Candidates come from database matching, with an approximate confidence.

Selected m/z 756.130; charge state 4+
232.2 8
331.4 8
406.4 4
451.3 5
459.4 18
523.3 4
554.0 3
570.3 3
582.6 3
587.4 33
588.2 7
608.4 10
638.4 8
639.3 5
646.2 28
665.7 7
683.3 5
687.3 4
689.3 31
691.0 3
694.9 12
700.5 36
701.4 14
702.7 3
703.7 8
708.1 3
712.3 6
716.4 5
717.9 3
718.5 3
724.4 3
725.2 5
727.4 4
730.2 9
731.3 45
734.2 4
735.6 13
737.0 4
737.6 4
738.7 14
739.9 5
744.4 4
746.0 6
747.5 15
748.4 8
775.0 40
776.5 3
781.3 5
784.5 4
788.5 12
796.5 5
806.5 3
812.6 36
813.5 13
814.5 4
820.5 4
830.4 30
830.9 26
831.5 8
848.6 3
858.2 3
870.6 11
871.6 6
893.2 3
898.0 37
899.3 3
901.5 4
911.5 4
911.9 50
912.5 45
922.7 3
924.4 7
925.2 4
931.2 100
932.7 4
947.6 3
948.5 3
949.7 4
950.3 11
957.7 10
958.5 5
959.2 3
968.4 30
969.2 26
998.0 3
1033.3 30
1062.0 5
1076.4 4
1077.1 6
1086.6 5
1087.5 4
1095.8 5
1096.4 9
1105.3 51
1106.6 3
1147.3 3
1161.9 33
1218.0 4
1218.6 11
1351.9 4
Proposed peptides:
* (+304.21)-VVNDDC(+57.02)THEADVYIESGIIQQVGR - almost certain
Modifications: a TMTpro tag on the N-terminus and carbamidomethylation on C6
Share of listed intensity explained: 36%
Bond coverage: 12 of 23
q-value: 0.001
Protein's organism: Mus musculus
Observed mass: 3020.491 Da
Residues the ladder does not order: V1-D11, G23-R24
Annotated peaks: 232.2 -> y(2); 331.4 -> y(3); 459.4 -> y(4); 587.4 -> y(5); 588.2 -> y(5) 13C; 700.5 -> y(6); 701.4 -> y(6) 13C; 731.3 -> y(13)^2; 830.4 -> b(12)^2; 870.6 -> y(8); 871.6 -> y(8) 13C; 911.9 -> b(13)^2; 957.7 -> y(9) or y(17)^2; 968.4 -> b(14)^2; 1033.3 -> b(15)^2; 1086.6 -> y(10); 1087.5 -> y(10) 13C; 1105.3 -> b(17)^2; 1161.9 -> b(18)^2

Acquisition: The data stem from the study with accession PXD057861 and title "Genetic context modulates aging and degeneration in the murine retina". Material from Mus musculus was analysed. Conditions of this sample: material: retina; mixed conditions: nine mouse strains at 4, 12 and 18 months, both sexes, plus pooled carrier channel. Cleaved with trypsin. The instrument in this experiment was Orbitrap Eclipse; ions were fragmented by CID. Low-resolution MS/MS; allow 0.5 m/z on fragment masses.